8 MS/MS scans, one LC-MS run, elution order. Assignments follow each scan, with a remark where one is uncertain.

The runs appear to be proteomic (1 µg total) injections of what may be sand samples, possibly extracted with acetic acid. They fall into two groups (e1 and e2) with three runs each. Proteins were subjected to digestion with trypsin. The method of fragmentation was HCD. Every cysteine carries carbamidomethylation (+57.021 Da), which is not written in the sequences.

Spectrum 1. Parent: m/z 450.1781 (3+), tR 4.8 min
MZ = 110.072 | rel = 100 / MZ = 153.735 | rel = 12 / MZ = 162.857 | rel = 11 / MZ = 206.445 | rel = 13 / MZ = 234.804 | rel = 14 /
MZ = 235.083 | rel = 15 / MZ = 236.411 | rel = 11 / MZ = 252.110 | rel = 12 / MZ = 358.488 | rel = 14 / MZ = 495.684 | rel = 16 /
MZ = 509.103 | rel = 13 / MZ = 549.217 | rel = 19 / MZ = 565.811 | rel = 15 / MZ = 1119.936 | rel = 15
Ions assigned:
- imm H, 110.072
- b2-17, 235.083
- b2, 252.110
- b9-17^2, 495.684
- y10^2, 549.217
Leading candidate: NHGHHGHDDAHD
ID confidence: 0.60

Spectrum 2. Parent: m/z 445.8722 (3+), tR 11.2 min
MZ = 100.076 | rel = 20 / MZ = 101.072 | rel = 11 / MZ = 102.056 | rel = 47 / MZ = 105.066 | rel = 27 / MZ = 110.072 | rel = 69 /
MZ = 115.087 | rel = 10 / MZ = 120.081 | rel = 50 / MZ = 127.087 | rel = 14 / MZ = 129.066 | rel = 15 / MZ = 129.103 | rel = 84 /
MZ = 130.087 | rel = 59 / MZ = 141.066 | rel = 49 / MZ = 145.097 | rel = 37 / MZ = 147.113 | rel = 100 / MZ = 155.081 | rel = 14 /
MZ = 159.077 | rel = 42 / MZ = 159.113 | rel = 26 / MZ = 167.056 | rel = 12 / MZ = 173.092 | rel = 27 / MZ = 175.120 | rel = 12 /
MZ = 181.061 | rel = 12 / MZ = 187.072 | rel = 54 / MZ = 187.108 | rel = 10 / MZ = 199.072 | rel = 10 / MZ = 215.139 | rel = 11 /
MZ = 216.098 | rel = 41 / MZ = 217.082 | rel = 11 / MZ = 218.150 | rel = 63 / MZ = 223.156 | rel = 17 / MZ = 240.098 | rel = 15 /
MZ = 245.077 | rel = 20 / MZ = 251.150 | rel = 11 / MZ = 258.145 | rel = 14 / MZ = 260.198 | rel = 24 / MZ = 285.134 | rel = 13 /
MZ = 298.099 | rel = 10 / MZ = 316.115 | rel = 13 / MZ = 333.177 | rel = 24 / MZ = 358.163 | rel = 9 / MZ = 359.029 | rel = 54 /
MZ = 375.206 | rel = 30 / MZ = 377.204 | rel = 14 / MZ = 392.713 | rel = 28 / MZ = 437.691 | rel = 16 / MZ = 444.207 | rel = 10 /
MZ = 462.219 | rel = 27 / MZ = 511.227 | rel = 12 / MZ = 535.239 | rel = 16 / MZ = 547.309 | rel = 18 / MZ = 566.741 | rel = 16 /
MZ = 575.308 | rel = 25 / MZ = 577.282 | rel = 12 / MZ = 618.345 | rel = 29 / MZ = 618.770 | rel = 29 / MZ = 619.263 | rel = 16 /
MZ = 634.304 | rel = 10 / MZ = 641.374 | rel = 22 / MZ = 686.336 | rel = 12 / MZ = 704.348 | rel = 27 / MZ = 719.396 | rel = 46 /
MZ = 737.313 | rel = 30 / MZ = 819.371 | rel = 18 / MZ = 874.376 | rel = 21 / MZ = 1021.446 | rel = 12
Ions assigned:
- imm Q, 101.072
- imm E, 102.056
- imm H, 110.072
- imm F, 120.081
- y1-18, 129.103
- y1-17, 130.087
- y1, 147.113
- a2, 159.113
- b2, 187.108
- y2-18, 258.145
- y3, 377.204
- y7^2, 437.691
- y8^2, 511.227
- y9-17^2, 566.741
- y5, 577.282
- y10^2, 618.770
- y6, 737.313
- y7, 874.376
- y8, 1021.446
Leading candidate: VSQFHCAETEK
ID confidence: 0.99
Another precursor seems to contribute: ADELEDAK, 2+, precursor 445.71. Ions: b2 187.072, y2 218.150, b3 316.115, y3 333.177, y4 462.219, y5 575.308, y6 704.348, y7 819.371

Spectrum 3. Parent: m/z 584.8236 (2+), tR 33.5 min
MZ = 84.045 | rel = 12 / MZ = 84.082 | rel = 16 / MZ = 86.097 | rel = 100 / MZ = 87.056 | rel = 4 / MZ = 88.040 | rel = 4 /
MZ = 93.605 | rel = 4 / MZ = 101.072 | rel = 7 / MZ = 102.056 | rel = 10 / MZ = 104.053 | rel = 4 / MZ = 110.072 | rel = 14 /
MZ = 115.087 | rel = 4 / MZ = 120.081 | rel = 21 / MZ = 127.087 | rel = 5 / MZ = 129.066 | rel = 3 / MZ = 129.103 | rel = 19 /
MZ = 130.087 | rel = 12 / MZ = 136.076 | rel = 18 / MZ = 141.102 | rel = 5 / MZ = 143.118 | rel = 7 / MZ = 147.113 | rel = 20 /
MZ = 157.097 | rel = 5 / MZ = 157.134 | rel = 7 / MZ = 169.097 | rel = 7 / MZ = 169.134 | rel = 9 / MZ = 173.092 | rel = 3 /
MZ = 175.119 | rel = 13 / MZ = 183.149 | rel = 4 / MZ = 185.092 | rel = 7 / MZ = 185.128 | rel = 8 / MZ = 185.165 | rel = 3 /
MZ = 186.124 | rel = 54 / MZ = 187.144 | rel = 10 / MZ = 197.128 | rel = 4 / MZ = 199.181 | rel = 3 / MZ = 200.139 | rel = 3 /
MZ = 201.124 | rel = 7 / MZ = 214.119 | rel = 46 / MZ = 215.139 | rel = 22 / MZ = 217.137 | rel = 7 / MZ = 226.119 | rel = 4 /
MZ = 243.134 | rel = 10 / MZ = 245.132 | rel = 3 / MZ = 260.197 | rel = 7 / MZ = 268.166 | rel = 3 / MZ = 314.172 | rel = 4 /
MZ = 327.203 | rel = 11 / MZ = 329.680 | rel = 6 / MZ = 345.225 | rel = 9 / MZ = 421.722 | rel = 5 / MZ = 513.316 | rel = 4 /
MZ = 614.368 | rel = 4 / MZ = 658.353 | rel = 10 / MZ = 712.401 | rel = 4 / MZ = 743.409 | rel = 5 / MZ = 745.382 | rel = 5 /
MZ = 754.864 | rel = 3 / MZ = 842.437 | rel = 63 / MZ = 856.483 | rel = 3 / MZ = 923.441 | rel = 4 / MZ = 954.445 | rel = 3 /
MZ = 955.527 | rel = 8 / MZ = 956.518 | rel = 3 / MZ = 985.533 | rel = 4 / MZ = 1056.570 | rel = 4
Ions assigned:
- imm L/I, 86.097
- a1, 87.056
- imm D, 88.040
- internal-PS-28, 157.097
- y1, 175.119
- internal-PS, 185.092
- a2, 186.124
- b2, 214.119
- b3, 327.203
- y6^2, 329.680
- y3, 345.225
- y8^2, 421.722
- y6, 658.353
- y7, 745.382
- y8, 842.437
- y9, 955.527
Leading candidate: NVLPSPTDVAR
ID confidence: 0.99
Another precursor seems to contribute: IAELETPIQR, 2+, precursor 585.33. Ions: b2 185.128, b3 314.172, y4 513.316, y6 743.409, y8 985.533, y9 1056.570

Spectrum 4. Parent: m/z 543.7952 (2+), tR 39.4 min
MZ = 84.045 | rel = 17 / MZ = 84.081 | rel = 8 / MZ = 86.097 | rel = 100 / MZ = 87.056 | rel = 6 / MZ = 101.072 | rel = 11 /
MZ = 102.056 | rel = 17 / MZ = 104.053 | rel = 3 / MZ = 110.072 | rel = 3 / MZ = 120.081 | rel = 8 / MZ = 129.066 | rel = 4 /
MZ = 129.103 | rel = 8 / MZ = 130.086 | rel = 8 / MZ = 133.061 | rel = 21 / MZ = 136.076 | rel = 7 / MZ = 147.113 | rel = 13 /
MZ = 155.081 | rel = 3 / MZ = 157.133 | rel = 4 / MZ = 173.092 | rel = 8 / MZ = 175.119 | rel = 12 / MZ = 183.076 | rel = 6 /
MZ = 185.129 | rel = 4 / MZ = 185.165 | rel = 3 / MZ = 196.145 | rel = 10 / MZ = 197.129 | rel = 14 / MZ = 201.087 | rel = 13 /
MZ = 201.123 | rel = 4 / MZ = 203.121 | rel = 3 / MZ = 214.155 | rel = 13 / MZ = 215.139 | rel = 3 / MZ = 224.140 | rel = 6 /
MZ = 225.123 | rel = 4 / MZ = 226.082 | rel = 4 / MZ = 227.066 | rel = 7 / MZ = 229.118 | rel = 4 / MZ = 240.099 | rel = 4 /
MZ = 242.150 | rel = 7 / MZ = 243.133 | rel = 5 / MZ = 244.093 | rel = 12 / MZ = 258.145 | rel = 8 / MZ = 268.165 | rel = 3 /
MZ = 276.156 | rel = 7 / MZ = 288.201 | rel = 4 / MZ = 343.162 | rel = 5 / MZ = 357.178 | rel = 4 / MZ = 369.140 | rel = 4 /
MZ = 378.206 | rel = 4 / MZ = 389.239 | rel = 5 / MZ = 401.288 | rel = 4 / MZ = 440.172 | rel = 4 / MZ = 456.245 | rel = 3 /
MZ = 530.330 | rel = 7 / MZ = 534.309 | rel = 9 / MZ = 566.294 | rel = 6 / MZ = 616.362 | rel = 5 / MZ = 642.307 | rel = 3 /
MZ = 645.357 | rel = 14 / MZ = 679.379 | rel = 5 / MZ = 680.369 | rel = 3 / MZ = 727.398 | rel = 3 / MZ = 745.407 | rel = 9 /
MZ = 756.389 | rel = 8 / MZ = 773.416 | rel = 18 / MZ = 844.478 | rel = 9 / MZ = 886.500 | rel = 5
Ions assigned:
- imm E-18, 84.045
- imm L/I, 86.097
- imm Q, 101.072
- a1, 102.056
- internal-AI-28, 157.133
- a2, 173.092
- y1, 175.119
- b2-18, 183.076
- internal-AI, 185.129
- b2, 201.087
- internal-IQ-28, 214.155
- internal-EI-28, 215.139
- internal-EI-18, 225.123
- internal-IQ, 242.150
- internal-EI, 243.133
- internal-QD, 244.093
- y2, 288.201
- internal-IQD, 357.178
- y6-18^2, 378.206
- y3, 401.288
- y4, 530.330
- y5, 645.357
- y6-17, 756.389
- y6, 773.416
- y7, 886.500
Leading candidate: EAIQDEILR
ID confidence: 0.99

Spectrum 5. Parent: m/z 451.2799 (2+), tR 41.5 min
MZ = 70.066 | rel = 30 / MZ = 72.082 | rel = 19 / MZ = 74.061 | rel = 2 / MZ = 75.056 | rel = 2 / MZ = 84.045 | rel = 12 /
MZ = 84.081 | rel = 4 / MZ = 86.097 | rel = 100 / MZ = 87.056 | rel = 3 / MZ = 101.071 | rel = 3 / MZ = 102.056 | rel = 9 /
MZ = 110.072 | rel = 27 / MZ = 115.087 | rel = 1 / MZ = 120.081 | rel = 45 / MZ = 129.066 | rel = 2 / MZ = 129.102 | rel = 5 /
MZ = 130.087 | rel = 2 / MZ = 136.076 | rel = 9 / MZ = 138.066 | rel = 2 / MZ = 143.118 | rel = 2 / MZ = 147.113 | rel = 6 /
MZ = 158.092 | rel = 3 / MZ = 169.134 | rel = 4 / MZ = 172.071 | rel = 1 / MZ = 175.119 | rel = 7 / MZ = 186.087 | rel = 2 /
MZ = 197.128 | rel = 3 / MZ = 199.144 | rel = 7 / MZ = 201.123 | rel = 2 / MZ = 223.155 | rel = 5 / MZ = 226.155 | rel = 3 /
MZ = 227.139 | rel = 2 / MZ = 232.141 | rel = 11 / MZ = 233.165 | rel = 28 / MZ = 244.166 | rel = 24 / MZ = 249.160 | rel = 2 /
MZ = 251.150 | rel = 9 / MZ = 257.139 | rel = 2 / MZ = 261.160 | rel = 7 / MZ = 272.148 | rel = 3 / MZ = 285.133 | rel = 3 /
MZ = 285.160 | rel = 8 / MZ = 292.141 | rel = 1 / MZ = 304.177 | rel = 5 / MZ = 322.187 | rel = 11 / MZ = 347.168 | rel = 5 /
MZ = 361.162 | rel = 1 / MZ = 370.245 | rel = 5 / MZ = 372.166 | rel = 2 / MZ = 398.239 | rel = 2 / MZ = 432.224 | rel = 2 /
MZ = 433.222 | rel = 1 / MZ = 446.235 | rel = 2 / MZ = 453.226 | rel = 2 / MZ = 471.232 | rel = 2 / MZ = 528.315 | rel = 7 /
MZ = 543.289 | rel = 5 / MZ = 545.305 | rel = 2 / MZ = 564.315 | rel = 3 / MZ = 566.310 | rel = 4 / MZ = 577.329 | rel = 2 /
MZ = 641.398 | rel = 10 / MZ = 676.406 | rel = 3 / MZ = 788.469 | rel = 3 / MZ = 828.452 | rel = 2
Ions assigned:
- imm P, 70.066
- imm K-17, 84.081
- imm L/I, 86.097
- imm N, 87.056
- imm F, 120.081
- y1-18, 129.102
- y1-17, 130.087
- y1, 147.113
- internal-GN, 172.071
- y2-18, 226.155
- y2-17, 227.139
- a2, 233.165
- y2, 244.166
- b2, 261.160
- internal-IGNI, 398.239
- internal-FIGN, 432.224
- y5, 528.315
- b5, 545.305
- y6, 641.398
- y7, 788.469
Leading candidate: LFIGNIPK
ID confidence: 0.99

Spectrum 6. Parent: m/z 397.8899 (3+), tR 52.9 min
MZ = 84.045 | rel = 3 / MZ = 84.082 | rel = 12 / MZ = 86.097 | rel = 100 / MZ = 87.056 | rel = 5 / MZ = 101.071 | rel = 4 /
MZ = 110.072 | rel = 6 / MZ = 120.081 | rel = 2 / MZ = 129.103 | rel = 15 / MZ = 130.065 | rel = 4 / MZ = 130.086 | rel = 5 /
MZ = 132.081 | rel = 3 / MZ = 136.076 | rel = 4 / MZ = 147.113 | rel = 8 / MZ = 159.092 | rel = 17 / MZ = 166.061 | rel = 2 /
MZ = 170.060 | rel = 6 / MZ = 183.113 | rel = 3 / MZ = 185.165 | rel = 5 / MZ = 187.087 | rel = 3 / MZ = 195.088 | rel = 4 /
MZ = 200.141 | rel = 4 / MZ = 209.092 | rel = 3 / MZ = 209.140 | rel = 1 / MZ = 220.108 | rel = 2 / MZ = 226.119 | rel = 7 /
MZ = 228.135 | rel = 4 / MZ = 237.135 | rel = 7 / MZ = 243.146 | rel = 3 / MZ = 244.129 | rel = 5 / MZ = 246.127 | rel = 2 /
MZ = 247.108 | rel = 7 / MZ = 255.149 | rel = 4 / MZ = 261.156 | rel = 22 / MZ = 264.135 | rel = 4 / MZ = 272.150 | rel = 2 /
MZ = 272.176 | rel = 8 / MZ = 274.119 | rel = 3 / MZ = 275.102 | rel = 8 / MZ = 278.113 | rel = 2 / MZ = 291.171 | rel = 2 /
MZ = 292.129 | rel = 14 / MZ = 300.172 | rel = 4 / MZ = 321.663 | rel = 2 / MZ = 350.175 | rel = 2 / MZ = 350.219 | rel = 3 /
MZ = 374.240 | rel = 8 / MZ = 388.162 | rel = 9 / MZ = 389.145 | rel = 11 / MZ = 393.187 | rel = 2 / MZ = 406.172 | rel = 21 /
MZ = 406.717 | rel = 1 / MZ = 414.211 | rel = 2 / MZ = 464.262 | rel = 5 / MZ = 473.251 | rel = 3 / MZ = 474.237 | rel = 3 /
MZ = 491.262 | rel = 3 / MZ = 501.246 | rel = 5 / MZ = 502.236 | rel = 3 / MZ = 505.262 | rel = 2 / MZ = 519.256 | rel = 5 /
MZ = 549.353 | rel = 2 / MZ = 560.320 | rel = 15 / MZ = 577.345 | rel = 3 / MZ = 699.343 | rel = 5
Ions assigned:
- imm Q-17, 84.045
- imm K-17, 84.082
- imm L/I, 86.097
- imm N, 87.056
- a1, 101.071
- y1-18, 129.103
- y1-17, 130.086
- imm Y, 136.076
- y1, 147.113
- imm W, 159.092
- internal-NI-28, 200.141
- internal-NI, 228.135
- y2-18, 243.146
- y2-17, 244.129
- y2, 261.156
- a2, 264.135
- y4-17^2, 272.150
- internal-IW-28, 272.176
- b2-18, 274.119
- b2-17, 275.102
- internal-YN, 278.113
- b2, 292.129
- internal-IW, 300.172
- y3, 374.240
- b3-18, 388.162
- b3-17, 389.145
- b3, 406.172
- internal-WLN, 414.211
- a4, 491.262
- b4-18, 501.246
- b4, 519.256
- y4, 560.320
Leading candidate: QYNIIWLNK
ID confidence: 0.99

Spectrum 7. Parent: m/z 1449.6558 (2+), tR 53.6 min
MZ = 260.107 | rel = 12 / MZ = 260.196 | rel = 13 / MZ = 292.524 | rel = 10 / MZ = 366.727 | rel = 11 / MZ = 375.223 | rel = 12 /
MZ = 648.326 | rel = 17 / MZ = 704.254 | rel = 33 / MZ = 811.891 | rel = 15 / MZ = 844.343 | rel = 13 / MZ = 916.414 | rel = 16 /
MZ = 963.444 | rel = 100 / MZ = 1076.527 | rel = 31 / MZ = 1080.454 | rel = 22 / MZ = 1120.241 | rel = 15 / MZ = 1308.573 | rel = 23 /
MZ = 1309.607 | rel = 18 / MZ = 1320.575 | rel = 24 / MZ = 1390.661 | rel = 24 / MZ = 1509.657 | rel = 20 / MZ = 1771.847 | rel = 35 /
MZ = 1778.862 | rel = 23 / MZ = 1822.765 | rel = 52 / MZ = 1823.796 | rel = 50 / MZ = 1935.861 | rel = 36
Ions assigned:
- b2, 260.107
- y2, 260.196
- y3, 375.223
- y6, 648.326
- y9, 963.444
- y10, 1076.527
- b9, 1080.454
- b11, 1308.573
- y14, 1390.661
- b17, 1822.765
- b18, 1935.861
Leading candidate: VCVFGDQHHLDEAAAGDIPSMSADDLK
ID confidence: 0.90

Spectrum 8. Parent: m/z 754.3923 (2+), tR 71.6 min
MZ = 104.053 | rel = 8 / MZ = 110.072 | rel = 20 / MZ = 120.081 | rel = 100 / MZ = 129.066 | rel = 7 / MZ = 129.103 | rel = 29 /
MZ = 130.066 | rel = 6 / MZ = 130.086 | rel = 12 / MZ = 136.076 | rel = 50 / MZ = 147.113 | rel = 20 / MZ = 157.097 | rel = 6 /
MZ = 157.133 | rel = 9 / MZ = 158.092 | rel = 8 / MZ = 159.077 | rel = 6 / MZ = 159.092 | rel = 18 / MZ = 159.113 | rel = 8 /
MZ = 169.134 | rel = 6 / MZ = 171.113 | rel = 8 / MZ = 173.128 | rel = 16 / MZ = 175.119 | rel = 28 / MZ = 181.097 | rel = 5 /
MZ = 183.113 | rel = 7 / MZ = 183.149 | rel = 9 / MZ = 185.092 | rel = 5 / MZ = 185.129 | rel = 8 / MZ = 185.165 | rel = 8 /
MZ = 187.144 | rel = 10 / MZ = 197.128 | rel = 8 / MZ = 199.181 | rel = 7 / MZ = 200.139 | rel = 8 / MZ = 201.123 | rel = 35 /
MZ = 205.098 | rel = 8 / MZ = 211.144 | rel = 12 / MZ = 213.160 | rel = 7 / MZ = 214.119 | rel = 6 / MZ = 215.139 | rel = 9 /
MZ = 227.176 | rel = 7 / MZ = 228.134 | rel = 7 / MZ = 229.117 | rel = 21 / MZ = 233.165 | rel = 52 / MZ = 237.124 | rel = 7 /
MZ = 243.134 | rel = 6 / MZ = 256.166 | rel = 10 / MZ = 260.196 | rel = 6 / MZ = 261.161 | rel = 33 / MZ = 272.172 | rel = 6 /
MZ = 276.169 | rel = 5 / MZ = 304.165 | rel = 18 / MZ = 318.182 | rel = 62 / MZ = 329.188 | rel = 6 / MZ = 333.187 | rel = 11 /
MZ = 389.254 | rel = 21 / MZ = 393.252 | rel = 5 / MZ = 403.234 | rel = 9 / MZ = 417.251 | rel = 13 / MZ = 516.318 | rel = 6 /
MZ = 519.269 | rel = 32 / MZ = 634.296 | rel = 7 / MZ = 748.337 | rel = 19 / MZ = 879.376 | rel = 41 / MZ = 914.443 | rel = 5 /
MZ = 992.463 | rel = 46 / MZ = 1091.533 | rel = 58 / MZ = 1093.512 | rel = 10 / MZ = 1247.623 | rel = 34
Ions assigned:
- imm M, 104.053
- imm F, 120.081
- internal-GV-28, 129.103
- internal-GV, 157.097
- y1-17, 158.092
- internal-SA, 159.077
- imm W, 159.092
- y1, 175.119
- internal-VL-28, 185.165
- internal-FG, 205.098
- internal-VL, 213.160
- a2, 233.165
- internal-GVV, 256.166
- b2, 261.161
- internal-FGV, 304.165
- b3, 318.182
- y3, 333.187
- a4, 389.254
- internal-FGVV, 403.234
- b4, 417.251
- b5, 516.318
- y4, 519.269
- y5, 634.296
- y6, 748.337
- y7, 879.376
- y8, 992.463
- y9, 1091.533
- y11, 1247.623
Leading candidate: IFGVVLMNDWSAR
ID confidence: 0.99